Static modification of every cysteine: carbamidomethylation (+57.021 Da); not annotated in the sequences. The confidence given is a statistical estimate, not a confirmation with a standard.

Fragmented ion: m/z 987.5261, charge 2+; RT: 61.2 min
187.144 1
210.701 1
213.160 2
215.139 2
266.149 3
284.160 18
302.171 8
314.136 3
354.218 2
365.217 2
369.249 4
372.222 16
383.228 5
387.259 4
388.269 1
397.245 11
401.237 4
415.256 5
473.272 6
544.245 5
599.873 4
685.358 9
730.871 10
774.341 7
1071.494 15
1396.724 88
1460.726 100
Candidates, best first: {"LSTIVPDTLAM[Oxidation]ETLTPGAK": 0.90}
Calculated monoisotopic mass: 1973.0391 Da
Precursor error: -0.7 ppm
Share of listed intensity explained: 83%
Bond coverage: 5 of 18
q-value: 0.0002
Source protein: Uncharacterized protein (CHLRE_14g630847v5, A8IUU3)
Location: 58-76
Species: Chlamydomonas reinhardtii
Residues the ladder does not order: L1-T3, P6-L14, P16-K19
Interpreted peaks: 187.144 is internal TI-CO | 213.160 is internal IV | 215.139 is internal TI | 284.160 is b3-H2O | 302.171 is b3 | 314.136 is internal PDT | 372.222 is y4 | 387.259 is a4 | 397.245 is b4-H2O | 401.237 is internal STIV | 415.256 is b4 | 473.272 is y5 | 730.871 is y14++ | 1396.724 is y14-CH4SO | 1460.726 is y14

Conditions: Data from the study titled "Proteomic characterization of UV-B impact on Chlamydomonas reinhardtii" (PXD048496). The sample was obtained from Chlamydomonas reinhardtii. Recorded for this sample: material: cells, membrane-enriched pellet; treatment: UV-B; time: 16 h; medium: High Salt Medium. Protease for the digest: trypsin. The peptides were measured on Q Exactive HF.